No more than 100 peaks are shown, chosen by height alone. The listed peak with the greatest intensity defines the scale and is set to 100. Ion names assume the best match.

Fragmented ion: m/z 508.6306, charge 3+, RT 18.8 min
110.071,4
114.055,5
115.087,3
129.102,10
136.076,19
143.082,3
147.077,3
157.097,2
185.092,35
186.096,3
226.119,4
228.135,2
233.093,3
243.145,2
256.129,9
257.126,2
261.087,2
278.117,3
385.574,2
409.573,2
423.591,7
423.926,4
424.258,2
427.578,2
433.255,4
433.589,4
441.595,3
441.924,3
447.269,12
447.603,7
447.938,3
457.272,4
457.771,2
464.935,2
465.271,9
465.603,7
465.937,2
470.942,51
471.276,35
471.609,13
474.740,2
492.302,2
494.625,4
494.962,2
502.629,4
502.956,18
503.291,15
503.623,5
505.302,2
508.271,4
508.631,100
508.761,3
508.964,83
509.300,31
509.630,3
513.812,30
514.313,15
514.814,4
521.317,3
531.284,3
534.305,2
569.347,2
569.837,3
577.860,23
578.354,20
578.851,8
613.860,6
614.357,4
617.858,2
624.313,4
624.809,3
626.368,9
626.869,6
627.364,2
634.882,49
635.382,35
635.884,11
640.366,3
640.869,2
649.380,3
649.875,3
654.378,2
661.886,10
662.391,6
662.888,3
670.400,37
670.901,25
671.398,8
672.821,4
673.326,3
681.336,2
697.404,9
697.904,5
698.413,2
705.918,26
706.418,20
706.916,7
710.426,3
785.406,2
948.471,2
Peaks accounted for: 513.812 y9 2+ | 577.860 y10 2+ | 634.882 y11 2+ | 423.591 y11 3+ | 670.400 y12 2+ | 447.269 y12 3+ | 705.918 y13 2+ | 114.055 b1 | 185.092 b2 | 256.129 b3 | 457.272 y4-NH3 | 710.426 y6-NH3 | 505.302 y9-NH3 2+ | 569.347 y10-NH3 2+ | 626.368 y11-NH3 2+ | 661.886 y12-NH3 2+ | 697.404 y13-NH3 2+ | 157.097 a2 | 228.135 a3 | 502.629 prec-H2O 3+ | 502.956 prec-NH3 3+ | 508.631 prec 3+ | 115.087 internal AA-CO | 143.082 internal AA | 243.145 internal NK | 257.126 internal AAN | 186.096 b2 13C | 423.926 y11 3+ 13C | 424.258 y11 3+ 13C2 | 447.603 y12 3+ 13C | 447.938 y12 3+ 13C2 | 503.291 prec-NH3 3+ 13C | 503.623 prec-NH3 3+ 13C2 | 508.964 prec 3+ 13C | 509.300 prec 3+ 13C2 | 509.630 prec 3+ 13C3 | 514.313 y9 2+ 13C | 514.814 y9 2+ 13C2 | 626.869 y11-NH3 2+ 13C | 635.382 y11 2+ 13C | 635.884 y11 2+ 13C2 | 662.391 y12-NH3 2+ 13C | 662.888 y12-NH3 2+ 13C2 | 670.901 y12 2+ 13C | 671.398 y12 2+ 13C2 | 697.904 y13-NH3 2+ 13C | 706.418 y13 2+ 13C | 706.916 y13 2+ 13C2
Leading candidate: [+42.0106]-AAANKGNKPRVRSI
Assignment confidence: 0.90
Mods: acetylation on the N-terminus | Elemental formula: C64H114N24O19 | Calculated mass: 1522.8692 Da | Precursor error: +0.5 ppm | Backbone bonds with an ion: 5 of 13 | Stretches of unproven order: G6-I14

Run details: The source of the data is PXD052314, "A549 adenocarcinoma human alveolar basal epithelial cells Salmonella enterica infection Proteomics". Species in the dataset: Escherichia coli and Homo sapiens. Sample details: strain: A549; material: cells. No enzymatic digestion preceded the measurement of these peptides. Which instrument and fragmentation? Orbitrap Exploris 480 and HCD.